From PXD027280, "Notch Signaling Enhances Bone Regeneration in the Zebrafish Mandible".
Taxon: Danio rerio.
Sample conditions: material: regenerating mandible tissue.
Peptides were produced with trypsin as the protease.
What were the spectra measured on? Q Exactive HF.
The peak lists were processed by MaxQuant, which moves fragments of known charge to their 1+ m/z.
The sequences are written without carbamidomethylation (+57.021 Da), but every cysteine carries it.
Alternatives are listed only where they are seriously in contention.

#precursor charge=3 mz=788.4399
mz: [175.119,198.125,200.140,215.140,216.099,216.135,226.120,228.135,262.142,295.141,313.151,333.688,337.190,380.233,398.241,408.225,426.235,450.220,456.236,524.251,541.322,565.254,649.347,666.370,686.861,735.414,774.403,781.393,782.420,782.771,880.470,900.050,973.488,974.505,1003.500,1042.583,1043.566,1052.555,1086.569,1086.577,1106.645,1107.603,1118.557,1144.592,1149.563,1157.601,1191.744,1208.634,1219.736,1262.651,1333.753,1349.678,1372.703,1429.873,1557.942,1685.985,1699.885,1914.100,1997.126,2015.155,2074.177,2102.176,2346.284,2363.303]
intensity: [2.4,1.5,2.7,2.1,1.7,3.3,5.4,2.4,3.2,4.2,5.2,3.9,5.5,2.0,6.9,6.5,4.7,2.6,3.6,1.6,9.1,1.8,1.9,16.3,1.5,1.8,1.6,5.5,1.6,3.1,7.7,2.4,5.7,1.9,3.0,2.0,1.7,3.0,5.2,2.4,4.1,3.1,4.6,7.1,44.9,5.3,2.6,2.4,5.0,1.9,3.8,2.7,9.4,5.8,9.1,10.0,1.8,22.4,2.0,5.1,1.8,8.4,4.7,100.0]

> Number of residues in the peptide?
Its length is 20 residues.

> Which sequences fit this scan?
RLRDPLQLNLPIQQIDTSKD
Confidence: near certain, 99%
Other candidates: none

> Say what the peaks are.
ion	m/z
b16+	1914.100
b14+	1685.985
b4+	541.322
b13+	1557.942
b18+	2102.176
y10+	1144.592
b12+	1429.873
b17+	2015.155
b10+	1219.736
b9+	1106.645
y2+	262.142
prec-NH3+++	782.771
a10+	1191.744
y4+	450.220
b15++	900.050
b18-H2O++	1042.583
b17-H2O+	1997.126
a18+	2074.177
y5+	565.254